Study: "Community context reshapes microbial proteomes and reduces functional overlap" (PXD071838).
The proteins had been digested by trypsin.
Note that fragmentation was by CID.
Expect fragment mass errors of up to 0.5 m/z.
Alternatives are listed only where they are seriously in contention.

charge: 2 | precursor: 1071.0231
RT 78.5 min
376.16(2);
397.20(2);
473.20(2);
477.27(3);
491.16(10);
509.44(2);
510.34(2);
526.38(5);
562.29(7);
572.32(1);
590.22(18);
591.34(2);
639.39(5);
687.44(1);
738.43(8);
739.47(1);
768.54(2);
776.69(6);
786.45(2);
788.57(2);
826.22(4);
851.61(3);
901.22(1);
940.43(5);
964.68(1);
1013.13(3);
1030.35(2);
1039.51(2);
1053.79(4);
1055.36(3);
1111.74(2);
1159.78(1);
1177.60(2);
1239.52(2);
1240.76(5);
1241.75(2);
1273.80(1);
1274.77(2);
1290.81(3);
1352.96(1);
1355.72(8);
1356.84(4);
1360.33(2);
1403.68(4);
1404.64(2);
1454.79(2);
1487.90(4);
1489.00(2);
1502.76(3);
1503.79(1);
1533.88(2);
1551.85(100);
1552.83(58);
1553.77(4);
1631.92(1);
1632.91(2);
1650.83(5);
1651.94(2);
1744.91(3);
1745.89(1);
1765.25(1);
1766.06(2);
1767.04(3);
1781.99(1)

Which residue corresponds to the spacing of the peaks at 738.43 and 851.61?
It works out to 113.18, which fits leucine or isoleucine (L/I) (residue mass 113.08).

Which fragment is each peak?
376.16	b3
397.20	y3
491.16	b4
562.29	a5
572.32	b5-H2O
590.22	b5
591.34	b5 M+1
639.39	y5
738.43	y6
739.47	y6 M+1
776.69	y13 2+
786.45	b7
826.22	y14 2+
851.61	y7
1030.35	b9
1111.74	y9
1240.76	y10
1241.75	y10 M+1
1355.72	y11
1356.84	y11 M+1
1403.68	b12
1404.64	b12 M+1
1502.76	b13
1503.79	b13 M+1
1551.85	y13
1552.83	y13 M+1
1650.83	y14
1651.94	y14 M+1
1744.91	b15
1745.89	b15 M+1
1766.06	y15
1767.04	y15 M+1

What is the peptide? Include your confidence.
DM(ox)IDVPVDEM(ox)LIVELYSK (99%)

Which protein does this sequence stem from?
Small ribosomal subunit protein uS4 (rpsD, A0A1M5ZSR2, Butyrivibrio fibrisolvens), residues 180 to 197.

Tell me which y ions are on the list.
y3, y5, y6, y7, y9, y10, y11, y13, y14 and y15.

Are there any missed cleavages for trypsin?
Count: 0.

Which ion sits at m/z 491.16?
At m/z 491.16: b4, corresponding to the first 4 residues (DMID), charge 1+.